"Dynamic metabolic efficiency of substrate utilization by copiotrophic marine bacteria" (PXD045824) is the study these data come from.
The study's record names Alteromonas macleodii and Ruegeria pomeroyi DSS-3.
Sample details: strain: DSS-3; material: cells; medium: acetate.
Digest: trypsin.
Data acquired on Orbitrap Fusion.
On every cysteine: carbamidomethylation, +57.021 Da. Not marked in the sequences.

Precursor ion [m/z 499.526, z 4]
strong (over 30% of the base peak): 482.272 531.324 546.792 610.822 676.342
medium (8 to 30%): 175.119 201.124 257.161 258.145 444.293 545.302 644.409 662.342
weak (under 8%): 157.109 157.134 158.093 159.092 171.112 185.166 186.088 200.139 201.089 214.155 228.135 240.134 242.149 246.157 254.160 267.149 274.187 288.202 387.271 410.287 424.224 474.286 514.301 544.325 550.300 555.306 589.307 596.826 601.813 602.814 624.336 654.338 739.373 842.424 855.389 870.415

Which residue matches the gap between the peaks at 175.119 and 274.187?
Subtraction gives 99.068, which matches the residue mass of valine (V) (99.068).

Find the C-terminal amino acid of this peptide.
Arginine (R).

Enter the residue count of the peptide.
17 residues.

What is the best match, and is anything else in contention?
RPIDPERIDQMISGIVR
Certainty: 99%

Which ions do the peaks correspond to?
531.324 -> y(5), 610.822 -> b(10)(2+), 546.792 -> b(9)(2+), 676.342 -> b(11)(2+), 482.272 -> b(4), 175.119 -> y(1), 444.293 -> y(4), 258.145 -> int. ISG, 644.409 -> y(6), 257.161 -> y(2)-NH3, 201.124 -> int. IS, 739.373 -> int. PERIDQ, 274.187 -> y(2), 158.093 -> y(1)-NH3, 387.271 -> y(3), 514.301 -> y(5)-NH3, 157.109 -> y(1)-H2O, 601.813 -> b(10)-H2O(2+), 254.160 -> b(2), 424.224 -> b(7)-NH3(2+), 240.134 -> int. ISG-H2O, 171.112 -> int. GI